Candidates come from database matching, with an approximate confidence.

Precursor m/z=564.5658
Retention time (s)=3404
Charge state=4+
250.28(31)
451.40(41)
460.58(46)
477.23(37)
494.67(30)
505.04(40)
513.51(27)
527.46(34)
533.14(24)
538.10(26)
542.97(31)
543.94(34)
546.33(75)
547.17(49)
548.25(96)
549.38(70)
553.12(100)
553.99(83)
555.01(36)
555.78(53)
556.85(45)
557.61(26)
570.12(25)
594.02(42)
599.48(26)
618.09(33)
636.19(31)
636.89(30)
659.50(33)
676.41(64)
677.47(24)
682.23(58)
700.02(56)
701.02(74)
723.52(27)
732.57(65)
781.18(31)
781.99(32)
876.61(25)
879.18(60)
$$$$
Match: [TMT6plex]-LRPVSSRPQETVQAQSSR [99%]
Modifications: a TMT 6/10/11-plex tag on the N-terminus | Molecular formula: C91[13C]4H164N31[15N]O31 | Calculated monoisotopic mass: 2254.2345 Da | Intensity explained: 24% | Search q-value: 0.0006 | Source protein: Homologous recombination OB-fold protein (HROB, Q8N3J3) | Protein positions: 42-59 | Observed mass: 2254.234 Da | Residues whose order the peaks leave open: L1-R2, P3-V4, S5-R7, P8-E10, T11-V12, Q15-R18
Identified fragments:
250.28  b2++
477.23  y4
513.51  b7++
527.46  b12+++
548.25  y5
570.12  b13+++
676.41  y6
781.18  y14++
876.61  y8
879.18  y16++

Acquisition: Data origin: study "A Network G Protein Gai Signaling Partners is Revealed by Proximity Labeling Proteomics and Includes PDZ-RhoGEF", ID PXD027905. Organism: Homo sapiens. Digest: trypsin. Setup: Orbitrap Fusion, CID. Expect fragment mass errors of up to 0.5 m/z.